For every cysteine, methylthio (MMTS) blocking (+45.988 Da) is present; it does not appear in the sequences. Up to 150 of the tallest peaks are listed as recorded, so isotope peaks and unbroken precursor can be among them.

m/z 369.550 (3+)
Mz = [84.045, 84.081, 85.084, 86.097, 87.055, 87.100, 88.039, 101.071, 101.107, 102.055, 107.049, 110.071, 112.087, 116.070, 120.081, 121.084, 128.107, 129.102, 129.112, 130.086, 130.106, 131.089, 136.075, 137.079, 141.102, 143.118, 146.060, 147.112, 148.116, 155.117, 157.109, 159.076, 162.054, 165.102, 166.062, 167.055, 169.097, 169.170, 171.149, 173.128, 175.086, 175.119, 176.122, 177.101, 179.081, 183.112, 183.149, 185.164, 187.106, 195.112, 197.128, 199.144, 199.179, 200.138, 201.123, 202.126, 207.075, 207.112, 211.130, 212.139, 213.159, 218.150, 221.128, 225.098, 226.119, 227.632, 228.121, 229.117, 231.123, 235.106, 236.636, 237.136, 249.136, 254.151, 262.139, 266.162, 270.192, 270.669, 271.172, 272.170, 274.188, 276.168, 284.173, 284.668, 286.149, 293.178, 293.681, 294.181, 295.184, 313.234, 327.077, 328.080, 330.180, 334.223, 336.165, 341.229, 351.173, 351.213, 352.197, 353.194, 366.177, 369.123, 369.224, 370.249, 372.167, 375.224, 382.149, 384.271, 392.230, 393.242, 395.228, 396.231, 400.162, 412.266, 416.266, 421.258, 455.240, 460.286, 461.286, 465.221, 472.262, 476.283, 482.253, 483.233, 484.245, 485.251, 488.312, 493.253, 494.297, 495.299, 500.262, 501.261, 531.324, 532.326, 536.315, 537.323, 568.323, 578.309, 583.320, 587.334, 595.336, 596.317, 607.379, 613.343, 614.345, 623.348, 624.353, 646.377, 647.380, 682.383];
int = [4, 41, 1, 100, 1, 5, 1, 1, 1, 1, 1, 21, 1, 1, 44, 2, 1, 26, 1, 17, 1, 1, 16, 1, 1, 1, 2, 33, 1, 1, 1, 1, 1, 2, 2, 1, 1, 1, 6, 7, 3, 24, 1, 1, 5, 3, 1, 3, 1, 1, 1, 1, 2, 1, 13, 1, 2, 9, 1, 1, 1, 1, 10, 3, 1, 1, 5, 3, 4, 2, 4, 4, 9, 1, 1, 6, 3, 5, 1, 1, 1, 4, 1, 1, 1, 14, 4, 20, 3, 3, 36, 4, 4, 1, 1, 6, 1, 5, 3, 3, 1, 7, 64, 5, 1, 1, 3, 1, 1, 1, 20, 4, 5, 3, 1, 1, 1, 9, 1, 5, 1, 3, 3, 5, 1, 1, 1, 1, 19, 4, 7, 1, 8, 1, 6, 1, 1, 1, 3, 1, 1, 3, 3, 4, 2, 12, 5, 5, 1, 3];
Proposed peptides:
1. KHSFIVTFK: secure, 99%
Modifications: none
Formula: C54H83N13O12
Intensity explained: 54%
Cleavages seen: 7 of 8
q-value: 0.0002
From protein: Farnesyl pyrophosphate synthase (ERG20, P08524)
Precursor neutral mass: 1105.628 Da
Assigned peaks: {"86.097": "Imm-L/I", "120.081": "Imm-F", "84.081": "Imm-K-NH3", "147.112": "y1+", "129.102": "y1-H2O+", "110.071": "Imm-H", "294.181": "y2+", "395.228": "y3+", "494.297": "y4+", "130.086": "y1-NH3+", "201.123": "VT internal", "207.112": "SF-CO internal", "249.136": "b2-NH3+", "500.262": "b4+", "173.128": "VT-CO internal", "266.162": "b2+", "483.233": "b4-NH3+", "87.100": "Imm-L/I isotope", "276.168": "y2-H2O+", "613.343": "b5+", "495.299": "y4+ isotope", "396.231": "y3+ isotope", "476.283": "y4-H2O+", "225.098": "HS internal", "183.112": "VT-H2O internal", "295.184": "y2+ isotope", "185.164": "IV-CO internal", "607.379": "y5+", "353.194": "b3+", "482.253": "b4-H2O+", "596.317": "b5-NH3+", "235.106": "SF internal", "121.084": "Imm-F isotope", "614.345": "b5+ isotope", "130.106": "y1-H2O+ isotope", "85.084": "Imm-K-NH3 isotope", "485.251": "HSFI internal", "202.126": "VT internal isotope", "501.261": "b4+ isotope", "131.089": "y1-NH3+ isotope", "372.167": "HSF internal", "595.336": "b5-H2O+", "148.116": "y1+ isotope", "101.107": "a1+", "177.101": "b3++", "472.262": "a4+", "336.165": "b3-NH3+", "213.159": "IV internal"}

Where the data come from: Source species: Saccharomyces cerevisiae. Experimental condition: material: whole cell lysate, affinity pulldown eluate; medium: YPD; time: mid-exponential phase. Peptides were generated by digestion with trypsin. Measurements were performed with Q Exactive as the instrument.